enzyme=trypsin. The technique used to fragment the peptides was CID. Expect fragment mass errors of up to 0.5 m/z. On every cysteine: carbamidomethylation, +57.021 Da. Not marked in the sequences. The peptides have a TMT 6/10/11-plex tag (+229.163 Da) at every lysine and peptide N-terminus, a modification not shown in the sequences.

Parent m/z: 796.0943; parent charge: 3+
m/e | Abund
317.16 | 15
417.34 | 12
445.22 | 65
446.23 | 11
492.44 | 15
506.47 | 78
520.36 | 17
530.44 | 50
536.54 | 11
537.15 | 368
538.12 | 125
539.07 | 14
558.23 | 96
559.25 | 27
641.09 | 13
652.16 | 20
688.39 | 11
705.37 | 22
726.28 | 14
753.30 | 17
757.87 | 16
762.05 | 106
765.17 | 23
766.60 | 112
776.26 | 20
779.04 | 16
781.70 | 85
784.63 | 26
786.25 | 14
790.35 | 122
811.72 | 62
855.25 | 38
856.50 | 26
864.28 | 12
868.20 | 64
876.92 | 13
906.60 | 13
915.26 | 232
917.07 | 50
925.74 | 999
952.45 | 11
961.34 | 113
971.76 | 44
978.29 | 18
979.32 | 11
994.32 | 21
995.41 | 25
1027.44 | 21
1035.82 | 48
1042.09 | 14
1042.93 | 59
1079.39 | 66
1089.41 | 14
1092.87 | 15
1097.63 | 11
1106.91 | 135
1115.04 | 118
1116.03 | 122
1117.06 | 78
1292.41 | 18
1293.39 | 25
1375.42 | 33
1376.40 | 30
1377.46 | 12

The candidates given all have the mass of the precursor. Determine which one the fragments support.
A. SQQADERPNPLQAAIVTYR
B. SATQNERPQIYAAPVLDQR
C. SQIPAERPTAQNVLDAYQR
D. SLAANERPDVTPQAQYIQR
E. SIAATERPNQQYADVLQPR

Result: C, SQIPAERPTAQNVLDAYQR. Count of matched b and y ions: 7 for A, 4 for B, 26 for C, 8 for D and 7 for E.

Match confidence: high
Identified fragments:
m/z 537.15: y4
m/z 765.17: y6
m/z 766.60: y13^2
m/z 915.26: y16^2
m/z 445.22: b2
m/z 558.23: b3
m/z 855.25: b6
m/z 762.05: b12^2
m/z 925.74: b15^2
m/z 1042.93: b17^2
m/z 1106.91: b18^2
m/z 961.34: y8-17 or b16^2
m/z 790.35: prec-18^3
m/z 446.23: b2 13C
m/z 538.12: y4 13C
m/z 559.25: b3 13C